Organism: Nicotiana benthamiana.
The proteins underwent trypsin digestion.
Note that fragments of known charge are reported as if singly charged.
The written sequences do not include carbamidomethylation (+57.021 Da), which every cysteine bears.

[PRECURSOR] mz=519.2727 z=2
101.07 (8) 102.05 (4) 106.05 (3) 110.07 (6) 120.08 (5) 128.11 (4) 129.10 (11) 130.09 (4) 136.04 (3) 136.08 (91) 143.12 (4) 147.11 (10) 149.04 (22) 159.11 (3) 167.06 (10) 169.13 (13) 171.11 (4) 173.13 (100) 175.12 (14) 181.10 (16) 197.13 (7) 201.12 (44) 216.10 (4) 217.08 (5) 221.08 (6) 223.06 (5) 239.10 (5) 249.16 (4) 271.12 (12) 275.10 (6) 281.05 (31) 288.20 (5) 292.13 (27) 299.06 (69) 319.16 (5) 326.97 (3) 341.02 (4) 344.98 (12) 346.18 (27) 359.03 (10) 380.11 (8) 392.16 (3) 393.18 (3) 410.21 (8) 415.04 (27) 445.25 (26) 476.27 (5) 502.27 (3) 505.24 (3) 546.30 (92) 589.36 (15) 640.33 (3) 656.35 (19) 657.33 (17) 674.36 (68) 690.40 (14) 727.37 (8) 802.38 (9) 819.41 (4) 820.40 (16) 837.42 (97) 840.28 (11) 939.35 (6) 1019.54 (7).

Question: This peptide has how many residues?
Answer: A total of 9 residues.

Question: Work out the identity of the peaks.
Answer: y1 +R = 175.12 | y3 +GN = 346.18 | y4 +V = 445.25 | y5 +T = 546.30 | y6 +Q = 674.36 | y7 +Y = 837.42 | b2 +SL = 201.12 | y6-H2O = 656.35 | y6-NH3 = 657.33 | y7-H2O = 819.41 | y7-NH3 = 820.40 | y7-H2O^2+ = 410.21 | a2 = 173.13 | internal-YQ = 292.13 | internal-YQT = 393.18 | Q immonium = 101.07 | Y immonium = 136.08

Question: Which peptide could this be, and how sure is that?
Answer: SLYQTVGNR
Certainty: 0.99

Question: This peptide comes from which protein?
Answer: COP9 signalosome complex subunit 2 (LOC104223279, A0A1U7WEC2, Nicotiana sylvestris), residues 429 to 437; the same sequence is also encoded elsewhere (other genes: 4).